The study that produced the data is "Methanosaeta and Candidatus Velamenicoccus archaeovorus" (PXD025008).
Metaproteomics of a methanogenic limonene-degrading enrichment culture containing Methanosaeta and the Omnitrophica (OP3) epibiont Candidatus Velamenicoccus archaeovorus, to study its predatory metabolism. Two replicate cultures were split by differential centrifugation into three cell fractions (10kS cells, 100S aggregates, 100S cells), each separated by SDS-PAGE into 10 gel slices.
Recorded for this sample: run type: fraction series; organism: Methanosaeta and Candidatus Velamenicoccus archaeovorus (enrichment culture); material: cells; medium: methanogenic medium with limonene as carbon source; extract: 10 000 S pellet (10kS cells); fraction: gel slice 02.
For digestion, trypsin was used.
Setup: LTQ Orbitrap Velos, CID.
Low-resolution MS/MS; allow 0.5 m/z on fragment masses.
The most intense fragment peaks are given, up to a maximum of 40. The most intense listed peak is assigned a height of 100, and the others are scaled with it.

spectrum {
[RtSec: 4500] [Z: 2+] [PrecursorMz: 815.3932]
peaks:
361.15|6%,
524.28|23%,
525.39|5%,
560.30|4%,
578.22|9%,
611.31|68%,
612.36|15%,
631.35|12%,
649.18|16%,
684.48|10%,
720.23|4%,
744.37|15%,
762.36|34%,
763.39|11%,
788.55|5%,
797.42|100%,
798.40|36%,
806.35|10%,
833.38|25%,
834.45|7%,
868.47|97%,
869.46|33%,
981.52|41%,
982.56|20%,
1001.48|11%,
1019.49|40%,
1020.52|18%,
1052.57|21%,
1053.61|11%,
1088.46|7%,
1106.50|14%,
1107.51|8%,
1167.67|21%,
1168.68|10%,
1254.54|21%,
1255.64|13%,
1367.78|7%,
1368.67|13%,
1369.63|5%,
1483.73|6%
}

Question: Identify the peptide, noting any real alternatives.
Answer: FDLSDALAWSYVDK
Confidence: 99%
Lower-ranked matches: nothing close

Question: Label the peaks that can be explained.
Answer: 361.15 is y3 | 524.28 is y4 | 525.39 is y4+i | 560.30 is b5-18 | 578.22 is b5 | 611.31 is y5 | 612.36 is y5+i | 631.35 is b6-18 | 649.18 is b6 | 684.48 is y12(2+) | 744.37 is b7-18 | 762.36 is b7 | 763.39 is b7+i | 797.42 is y6 | 798.40 is y6+i | 806.35 is precursor-18(2+) | 833.38 is b8 | 834.45 is b8+i | 868.47 is y7 | 869.46 is y7+i | 981.52 is y8 | 982.56 is y8+i | 1001.48 is b9-18 | 1019.49 is b9 | 1020.52 is b9+i | 1052.57 is y9 | 1053.61 is y9+i | 1088.46 is b10-18 | 1106.50 is b10 | 1107.51 is b10+i | 1167.67 is y10 | 1168.68 is y10+i | 1254.54 is y11 | 1255.64 is y11+i | 1367.78 is y12 | 1368.67 is b12 | 1369.63 is b12+i | 1483.73 is b13